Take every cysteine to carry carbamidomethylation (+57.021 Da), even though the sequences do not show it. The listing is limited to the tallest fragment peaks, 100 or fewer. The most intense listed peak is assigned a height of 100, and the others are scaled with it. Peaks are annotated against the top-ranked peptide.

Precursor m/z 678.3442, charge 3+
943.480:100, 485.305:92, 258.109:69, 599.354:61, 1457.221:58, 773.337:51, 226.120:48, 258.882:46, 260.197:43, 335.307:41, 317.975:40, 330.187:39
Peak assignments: int. PQ 226.12, b2 258.11, y2 260.20, y4 485.31, y5 599.35, b6-H2O 773.34, y8 943.48
Top candidate: QEQEYLVSLTQDNPQIK (prob. 90%)
Mods: none
Mass error: -0.3 ppm
Matched intensity: 67%
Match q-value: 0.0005
From protein: NAD(P)H-quinone oxidoreductase subunit N (ndhN, B1XK97)
Protein positions: 120-136
Precursor neutral mass: 2032.011 Da
Order not fixed by the main ion series: Q1-E2, Q3-L9, T10-D12, P14-Q15, I16-K17

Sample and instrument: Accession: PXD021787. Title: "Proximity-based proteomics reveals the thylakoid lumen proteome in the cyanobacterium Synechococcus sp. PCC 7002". Organisms in this study: Synechococcus sp. and Picosynechococcus sp. PCC 7002. Sample details: strain: PCC 7002; material: cells; medium: A+ medium, 37 °C, continuous light; treatment: biotin-phenol 2.5 mM 30 min then H2O2 10 mM 1 min (APEX2 labelling); extract: streptavidin enrichment of biotinylated proteins, on-bead trypsin digest. The digest was prepared with trypsin. Recorded on Q Exactive HF-X. Fragment peaks have been charge-reduced to 1+ wherever their charge could be determined.